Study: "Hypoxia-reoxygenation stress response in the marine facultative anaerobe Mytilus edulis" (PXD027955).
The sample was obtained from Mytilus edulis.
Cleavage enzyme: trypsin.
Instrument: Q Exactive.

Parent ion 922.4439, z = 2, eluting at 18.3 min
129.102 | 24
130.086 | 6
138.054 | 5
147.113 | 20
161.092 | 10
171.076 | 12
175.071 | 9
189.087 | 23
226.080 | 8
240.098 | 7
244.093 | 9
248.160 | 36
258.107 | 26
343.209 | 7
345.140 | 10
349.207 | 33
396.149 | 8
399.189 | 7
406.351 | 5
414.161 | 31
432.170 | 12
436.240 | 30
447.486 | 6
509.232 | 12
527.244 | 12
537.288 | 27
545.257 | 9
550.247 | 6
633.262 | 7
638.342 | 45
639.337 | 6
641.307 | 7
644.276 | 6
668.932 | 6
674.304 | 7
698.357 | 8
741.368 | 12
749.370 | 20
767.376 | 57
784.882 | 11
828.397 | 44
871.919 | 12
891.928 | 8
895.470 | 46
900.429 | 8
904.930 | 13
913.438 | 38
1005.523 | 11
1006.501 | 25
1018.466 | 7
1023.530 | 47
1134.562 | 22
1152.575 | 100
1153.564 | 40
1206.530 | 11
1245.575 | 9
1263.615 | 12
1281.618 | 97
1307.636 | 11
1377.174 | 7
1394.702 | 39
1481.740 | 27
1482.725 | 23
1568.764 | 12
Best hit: TSSSSLEEQKETTSTTK
Posterior probability: 99%
Calculated monoisotopic mass: 1842.8694 Da
Explained intensity: 77%
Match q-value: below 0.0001
Protein's organism: Mytilus edulis
Order not fixed by the main ion series: none
Marked peaks: y1-H2O (129.102), y1-NH3 (130.086), y1 (147.113), a2 (161.092), b2-H2O (171.076), int. SS (175.071), b2 (189.087), y2 (248.160), b3-H2O (258.107), b4-H2O (345.140), y3 (349.207), b5-H2O (432.170), y4 (436.240), y5 (537.288), b6-H2O (545.257), y6 (638.342), y11++ (641.307), b7-H2O (674.304), y13++ (741.368), y7-H2O (749.370), y7 (767.376), y14++ (784.882), y15++ (828.397), y16++ (871.919), y8 (895.470), precursor-H2O++ (913.438), y9-H2O (1005.523), y9-NH3 (1006.501), y9 (1023.530), y10-H2O (1134.562), y10 (1152.575), y11-H2O (1263.615), y11 (1281.618), y12 (1394.702), y13 (1481.740), y14 (1568.764)